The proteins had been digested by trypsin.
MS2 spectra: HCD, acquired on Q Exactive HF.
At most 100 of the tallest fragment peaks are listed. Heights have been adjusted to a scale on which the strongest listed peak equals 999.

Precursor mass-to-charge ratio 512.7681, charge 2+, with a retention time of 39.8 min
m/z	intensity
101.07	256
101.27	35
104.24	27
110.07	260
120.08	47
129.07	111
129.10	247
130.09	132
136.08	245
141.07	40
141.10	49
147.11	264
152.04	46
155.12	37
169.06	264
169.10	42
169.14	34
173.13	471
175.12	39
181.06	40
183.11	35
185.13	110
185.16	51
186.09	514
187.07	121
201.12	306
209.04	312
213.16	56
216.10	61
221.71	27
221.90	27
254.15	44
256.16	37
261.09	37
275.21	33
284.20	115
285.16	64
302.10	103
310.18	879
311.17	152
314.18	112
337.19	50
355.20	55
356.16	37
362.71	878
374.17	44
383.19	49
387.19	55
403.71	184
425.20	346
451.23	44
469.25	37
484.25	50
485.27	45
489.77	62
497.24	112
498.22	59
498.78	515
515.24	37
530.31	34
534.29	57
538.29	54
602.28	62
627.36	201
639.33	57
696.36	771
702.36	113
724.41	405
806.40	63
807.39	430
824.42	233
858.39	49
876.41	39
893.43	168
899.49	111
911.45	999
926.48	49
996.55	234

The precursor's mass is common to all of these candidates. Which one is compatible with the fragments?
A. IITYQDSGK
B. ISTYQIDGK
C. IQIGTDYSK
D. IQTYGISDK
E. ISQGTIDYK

Answer: E

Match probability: 99%
Assignments:
101.07,Q immonium
129.10,y1-H2O
130.09,y1-NH3
136.08,Y immonium
147.11,y1
173.13,a2
183.11,b2-H2O
186.09,int(QG)
201.12,b2
216.10,int(SQ)
310.18,y2
311.17,b3-H2O
374.17,int(SQGT)
387.19,int(GTID)
403.71,y7-H2O++
425.20,y3
538.29,y4
639.33,y5
696.36,y6
806.40,y7-H2O
807.39,y7-NH3
824.42,y7
893.43,y8-H2O
911.45,y8